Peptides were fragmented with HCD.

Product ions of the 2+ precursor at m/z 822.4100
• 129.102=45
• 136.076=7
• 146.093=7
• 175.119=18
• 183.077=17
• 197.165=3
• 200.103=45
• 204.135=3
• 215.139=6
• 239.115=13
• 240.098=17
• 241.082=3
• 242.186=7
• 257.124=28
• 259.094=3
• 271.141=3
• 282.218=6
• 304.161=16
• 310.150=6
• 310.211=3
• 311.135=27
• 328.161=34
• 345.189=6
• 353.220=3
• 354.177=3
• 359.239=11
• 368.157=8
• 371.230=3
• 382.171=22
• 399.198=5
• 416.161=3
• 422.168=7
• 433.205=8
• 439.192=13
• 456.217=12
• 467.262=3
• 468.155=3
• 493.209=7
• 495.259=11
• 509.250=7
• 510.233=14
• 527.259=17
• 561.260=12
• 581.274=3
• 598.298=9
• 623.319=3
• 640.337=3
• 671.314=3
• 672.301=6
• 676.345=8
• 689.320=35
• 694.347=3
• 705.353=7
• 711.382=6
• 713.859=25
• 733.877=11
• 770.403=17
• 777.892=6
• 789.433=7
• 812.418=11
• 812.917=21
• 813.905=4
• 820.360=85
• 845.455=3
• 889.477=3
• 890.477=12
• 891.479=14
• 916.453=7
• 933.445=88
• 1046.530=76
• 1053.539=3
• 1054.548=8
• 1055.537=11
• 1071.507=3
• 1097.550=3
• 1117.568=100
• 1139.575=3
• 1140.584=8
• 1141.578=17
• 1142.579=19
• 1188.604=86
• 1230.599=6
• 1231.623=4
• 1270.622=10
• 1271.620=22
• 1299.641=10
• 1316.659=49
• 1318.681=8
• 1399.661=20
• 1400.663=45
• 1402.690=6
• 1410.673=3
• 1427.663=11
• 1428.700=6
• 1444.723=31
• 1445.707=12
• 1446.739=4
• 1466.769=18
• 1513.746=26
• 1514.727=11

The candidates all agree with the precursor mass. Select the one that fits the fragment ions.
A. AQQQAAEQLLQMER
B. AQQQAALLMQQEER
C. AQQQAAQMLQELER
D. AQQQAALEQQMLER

B fits best. Count of matched b and y ions: 14 for A, 18 for B, 12 for C and 15 for D.

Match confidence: 0.99
Assignments:
175.119 → y1
183.077 → b2-NH3
200.103 → b2
241.082 → internal EE-H2O
257.124 → internal QQ
259.094 → internal EE
271.141 → internal QAA
304.161 → y2
310.150 → b3-H2O
311.135 → b3-NH3
328.161 → b3
399.198 → internal QQAA
433.205 → y3
439.192 → b4-NH3
456.217 → b4
509.250 → b5-H2O
510.233 → b5-NH3
527.259 → b5
561.260 → y4
598.298 → b6
671.314 → y5-H2O
672.301 → y5-NH3
689.320 → y5
694.347 → b7-NH3
711.382 → b7
713.859 → y12-H2O^2
777.892 → y13-H2O^2
813.905 → prec-NH3^2
820.360 → y6
933.445 → y7
1046.530 → y8
1117.568 → y9
1188.604 → y10
1299.641 → y11-NH3
1316.659 → y11
1444.723 → y12